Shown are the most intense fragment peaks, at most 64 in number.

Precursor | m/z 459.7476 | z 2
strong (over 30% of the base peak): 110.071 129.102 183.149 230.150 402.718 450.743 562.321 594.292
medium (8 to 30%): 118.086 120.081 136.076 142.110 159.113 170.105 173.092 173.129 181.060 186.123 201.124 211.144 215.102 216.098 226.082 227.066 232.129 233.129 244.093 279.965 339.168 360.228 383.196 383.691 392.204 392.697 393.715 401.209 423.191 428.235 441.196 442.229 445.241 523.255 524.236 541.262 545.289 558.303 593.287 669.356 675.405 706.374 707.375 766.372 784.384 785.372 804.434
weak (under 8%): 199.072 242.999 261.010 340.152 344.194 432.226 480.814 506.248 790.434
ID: QDLTTKNV
Assignment confidence: 99%
Mods: none | Precursor error: -1.3 ppm | Matched intensity: 36% | Protein match: Proteasome subunit alpha type-1 (PSMA1, P25786) | Position in protein: 203-210 | Taxon: Homo sapiens | Precursor neutral mass: 917.481 Da | Order not fixed by the main ion series: none
Fragment annotation:
m/z 118.09: y1
m/z 215.10: y2-17
m/z 216.10: a2
m/z 226.08: b2-18
m/z 227.07: b2-17
m/z 232.13: y2
m/z 244.09: b2
m/z 339.17: b3-18
m/z 340.15: b3-17
m/z 344.19: internal TKN
m/z 360.23: y3
m/z 392.20: b7-18^2
m/z 392.70: b7-17^2
m/z 401.21: b7^2
m/z 441.20: b4-17
m/z 445.24: internal TTKN
m/z 450.74: prec-18^2
m/z 541.26: b5-18
m/z 545.29: y5-17
m/z 562.32: y5
m/z 669.36: b6-18
m/z 675.41: y6
m/z 784.38: b7-17
m/z 790.43: y7

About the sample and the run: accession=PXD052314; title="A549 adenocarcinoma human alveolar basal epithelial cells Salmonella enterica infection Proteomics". Species in the dataset: Escherichia coli and Homo sapiens. Experimental condition: strain: A549; material: cells. The workflow contained no protease digestion step. Spectra from Orbitrap Exploris 480, fragmentation method HCD.